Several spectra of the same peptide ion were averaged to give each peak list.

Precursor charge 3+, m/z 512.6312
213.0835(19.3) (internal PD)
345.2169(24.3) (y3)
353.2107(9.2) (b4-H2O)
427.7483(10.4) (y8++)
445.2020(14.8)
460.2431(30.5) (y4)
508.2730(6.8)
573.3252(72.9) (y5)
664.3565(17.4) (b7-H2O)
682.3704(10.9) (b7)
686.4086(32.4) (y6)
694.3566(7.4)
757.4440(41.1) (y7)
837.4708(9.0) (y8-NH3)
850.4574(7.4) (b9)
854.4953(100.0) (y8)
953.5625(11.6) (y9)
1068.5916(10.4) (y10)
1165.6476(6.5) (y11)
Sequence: GVTLPDVPAILDGLR, almost certain
Modifications: none; Elemental formula: C69H118N18O21; Explained intensity: 93%; Bond coverage: 9 of 14; From protein: Ferredoxin--nitrite reductase, chloroplastic (NIR, P17847); Species: Zea mays; Residues whose order the peaks leave open: G1-L4, G13-R15

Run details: Sampled organism(s): Zea mays. The experiment used CID for fragmentation.